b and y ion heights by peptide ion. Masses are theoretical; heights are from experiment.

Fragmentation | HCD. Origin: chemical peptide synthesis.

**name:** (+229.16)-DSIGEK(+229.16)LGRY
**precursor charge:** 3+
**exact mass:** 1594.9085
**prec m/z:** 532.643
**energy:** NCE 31
| peak_mz | abundance | ion |
| :--- | :--- | :--- |
| 182.08 | 11 | y1+ |
| 345.20 | 30 | b1+ |
| 395.20 | 3 | y3+ |
| 432.23 | 17 | b2+ |
| 433.28 | 24 | y5++ |
| 497.80 | 4 | y6++ |
| 508.29 | 5 | y4+ |
| 526.31 | 37 | y7++ |
| 544.82 | 100 | b6++ |
| 545.31 | 59 | b3+ |
| 582.85 | 10 | y8++ |
| 601.36 | 46 | b7++ |
| 602.33 | 18 | b4+ |
| 626.37 | 80 | y9++ |
| 629.87 | 47 | b8++ |
| 731.38 | 22 | b5+ |
| 1051.61 | 2 | y7+ |

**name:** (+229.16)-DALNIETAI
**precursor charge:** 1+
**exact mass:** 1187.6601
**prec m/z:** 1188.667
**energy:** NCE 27
| peak_mz | abundance | ion |
| :--- | :--- | :--- |
| 345.20 | 18 | b1+ |
| 416.23 | 22 | b2+ |
| 529.32 | 42 | b3+ |
| 643.36 | 59 | b4+ |
| 756.45 | 85 | b5+ |
| 844.48 | 3 | y8+ |
| 885.49 | 100 | b6+ |
| 986.54 | 70 | b7+ |
| 1057.57 | 75 | b8+ |

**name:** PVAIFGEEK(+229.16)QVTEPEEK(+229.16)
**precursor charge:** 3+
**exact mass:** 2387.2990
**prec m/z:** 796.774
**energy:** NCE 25
| peak_mz | abundance | ion |
| :--- | :--- | :--- |
| 197.13 | 30 | b2+ |
| 268.17 | 60 | b3+ |
| 366.21 | 20 | y4++ |
| 376.28 | 40 | y1+ |
| 381.25 | 30 | b4+ |
| 528.32 | 10 | b5+ |
| 600.84 | 20 | b9++ |
| 664.87 | 30 | b10++ |
| 714.41 | 50 | b11++ |
| 731.41 | 100 | y4+ |
| 764.93 | 60 | b12++ |
| 773.45 | 30 | y9++ |
| 829.45 | 30 | b13++ |
| 837.97 | 10 | y10++ |
| 860.46 | 30 | y5+ |
| 902.49 | 20 | y11++ |
| 931.00 | 50 | y12++ |
| 961.50 | 60 | y6+ |
| 1004.54 | 90 | y13++ |
| 1060.57 | 20 | y7+ |
| 1061.08 | 30 | y14++ |
| 1096.60 | 50 | y15++ |

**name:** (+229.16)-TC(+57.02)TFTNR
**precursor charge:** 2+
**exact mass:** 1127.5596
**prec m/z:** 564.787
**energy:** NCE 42
| peak_mz | abundance | ion |
| :--- | :--- | :--- |
| 175.12 | 100 | y1+ |
| 289.16 | 9 | y2+ |
| 331.22 | 18 | b1+ |
| 390.21 | 9 | y3+ |
| 491.25 | 31 | b2+ |
| 537.28 | 17 | y4+ |
| 592.30 | 62 | b3+ |
| 638.33 | 12 | y5+ |
| 739.36 | 35 | b4+ |
| 798.36 | 24 | y6+ |
| 840.41 | 14 | b5+ |
| 954.46 | 22 | b6+ |

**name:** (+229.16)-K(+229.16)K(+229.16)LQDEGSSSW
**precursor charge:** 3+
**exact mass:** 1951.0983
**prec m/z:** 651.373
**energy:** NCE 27
| peak_mz | abundance | ion |
| :--- | :--- | :--- |
| 205.10 | 82 | y1+ |
| 292.13 | 67 | y2+ |
| 294.22 | 4 | b1++ |
| 379.16 | 9 | y3+ |
| 466.19 | 2 | y4+ |
| 472.85 | 6 | b2++ |
| 523.21 | 1 | y5+ |
| 529.39 | 6 | b3++ |
| 593.42 | 18 | b4++ |
| 650.93 | 62 | b5++ |
| 715.45 | 17 | b6++ |
| 743.96 | 21 | b7++ |
| 767.28 | 2 | y7+ |
| 787.48 | 43 | b8++ |
| 831.00 | 79 | b9++ |
| 874.51 | 100 | b10++ |

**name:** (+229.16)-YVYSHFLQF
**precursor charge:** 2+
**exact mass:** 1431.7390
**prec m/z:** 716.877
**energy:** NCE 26
| peak_mz | abundance | ion |
| :--- | :--- | :--- |
| 166.09 | 2 | y1+ |
| 294.14 | 16 | y2+ |
| 407.23 | 7 | y3+ |
| 440.23 | 69 | b5++ |
| 492.30 | 5 | b2+ |
| 513.77 | 90 | b6++ |
| 554.30 | 4 | y4+ |
| 570.31 | 76 | b7++ |
| 634.34 | 100 | b8++ |
| 655.37 | 7 | b3+ |
| 691.36 | 2 | y5+ |
| 742.40 | 24 | b4+ |
| 879.46 | 36 | b5+ |
| 1026.52 | 32 | b6+ |
| 1139.61 | 32 | b7+ |

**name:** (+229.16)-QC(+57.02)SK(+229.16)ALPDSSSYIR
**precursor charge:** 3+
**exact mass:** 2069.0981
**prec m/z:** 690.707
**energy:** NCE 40
| peak_mz | abundance | ion |
| :--- | :--- | :--- |
| 175.12 | 58 | y1+ |
| 288.20 | 6 | y2+ |
| 358.23 | 23 | b1+ |
| 451.27 | 5 | y3+ |
| 481.78 | 33 | b4++ |
| 517.30 | 56 | b5++ |
| 518.26 | 9 | b2+ |
| 519.27 | 2 | y9++ |
| 538.30 | 5 | y4+ |
| 573.84 | 54 | b6++ |
| 605.29 | 8 | b3+ |
| 625.33 | 5 | y5+ |
| 679.88 | 43 | b8++ |
| 712.36 | 100 | y6+ |
| 723.39 | 11 | b9++ |
| 733.41 | 5 | y11++ |
| 766.91 | 11 | b10++ |
| 776.93 | 5 | y12++ |
| 810.43 | 14 | b11++ |
| 827.39 | 9 | y7+ |
| 856.95 | 11 | y13++ |
| 891.96 | 4 | b12++ |
| 924.44 | 66 | y8+ |
| 948.50 | 11 | b13++ |
| 962.55 | 9 | b4+ |
| 1033.59 | 5 | b5+ |
| 1037.53 | 14 | y9+ |
| 1108.56 | 16 | y10+ |
| 1146.67 | 6 | b6+ |

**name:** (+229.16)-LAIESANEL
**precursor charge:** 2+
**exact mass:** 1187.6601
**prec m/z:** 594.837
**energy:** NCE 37
| peak_mz | abundance | ion |
| :--- | :--- | :--- |
| 132.10 | 17 | y1+ |
| 343.25 | 29 | b1+ |
| 414.29 | 86 | b2+ |
| 527.38 | 90 | b3+ |
| 656.42 | 100 | b4+ |
| 743.45 | 77 | b5+ |
| 814.49 | 52 | b6+ |
| 928.53 | 25 | b7+ |
| 1057.57 | 4 | b8+ |

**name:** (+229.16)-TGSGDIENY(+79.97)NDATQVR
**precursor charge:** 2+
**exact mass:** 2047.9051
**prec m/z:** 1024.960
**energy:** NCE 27
| peak_mz | abundance | ion |
| :--- | :--- | :--- |
| 175.12 | 44 | y1+ |
| 274.19 | 12 | y2+ |
| 331.22 | 21 | b1+ |
| 388.24 | 11 | b2+ |
| 402.25 | 9 | y3+ |
| 475.27 | 14 | b3+ |
| 503.29 | 11 | y4+ |
| 532.29 | 7 | b4+ |
| 574.33 | 100 | y5+ |
| 647.32 | 84 | b5+ |
| 689.36 | 5 | y6+ |
| 760.40 | 18 | b6+ |
| 803.40 | 4 | y7+ |
| 889.45 | 24 | b7+ |
| 1160.47 | 18 | y9+ |
| 1246.52 | 5 | b9+ |
| 1289.52 | 6 | y10+ |
| 1360.56 | 5 | b10+ |
| 1402.60 | 42 | y11+ |
| 1475.59 | 41 | b11+ |
| 1517.63 | 4 | y12+ |
| 1546.63 | 8 | b12+ |
| 1574.65 | 6 | y13+ |
| 1718.70 | 8 | y15+ |
| 1874.80 | 9 | b15+ |

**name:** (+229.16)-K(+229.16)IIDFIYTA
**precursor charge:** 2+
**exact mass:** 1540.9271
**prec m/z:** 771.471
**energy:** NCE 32
| peak_mz | abundance | ion |
| :--- | :--- | :--- |
| 191.10 | 14 | y2+ |
| 354.17 | 5 | y3+ |
| 464.82 | 69 | b4++ |
| 538.35 | 74 | b5++ |
| 587.43 | 3 | b1+ |
| 594.89 | 100 | b6++ |
| 676.42 | 53 | b7++ |
| 700.51 | 2 | b2+ |
| 726.95 | 16 | b8++ |
| 813.60 | 2 | b3+ |
| 928.62 | 6 | b4+ |
| 1075.69 | 7 | b5+ |
| 1188.78 | 8 | b6+ |
| 1351.84 | 2 | b7+ |

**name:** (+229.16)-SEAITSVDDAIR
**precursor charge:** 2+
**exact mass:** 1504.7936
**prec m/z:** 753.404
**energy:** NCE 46
| peak_mz | abundance | ion |
| :--- | :--- | :--- |
| 175.12 | 100 | y1+ |
| 288.20 | 9 | y2+ |
| 317.20 | 25 | b1+ |
| 359.24 | 81 | y3+ |
| 446.24 | 74 | b2+ |
| 474.27 | 51 | y4+ |
| 517.28 | 92 | b3+ |
| 630.37 | 42 | b4+ |
| 688.36 | 2 | y6+ |
| 731.41 | 21 | b5+ |
| 775.39 | 4 | y7+ |
| 818.45 | 10 | b6+ |
| 876.44 | 5 | y8+ |
| 917.51 | 3 | b7+ |
| 989.53 | 4 | y9+ |
| 1032.54 | 4 | b8+ |
| 1060.56 | 5 | y10+ |
| 1147.57 | 9 | b9+ |

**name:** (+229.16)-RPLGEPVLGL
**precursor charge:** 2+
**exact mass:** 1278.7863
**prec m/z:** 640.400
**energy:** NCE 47
| peak_mz | abundance | ion |
| :--- | :--- | :--- |
| 132.10 | 12 | y1+ |
| 189.12 | 12 | y2+ |
| 302.21 | 2 | y3+ |
| 386.27 | 17 | b1+ |
| 391.74 | 34 | b5++ |
| 440.27 | 100 | b6++ |
| 489.80 | 7 | b7++ |
| 653.43 | 5 | b4+ |
| 782.47 | 15 | b5+ |
| 879.52 | 3 | b6+ |
| 978.59 | 2 | b7+ |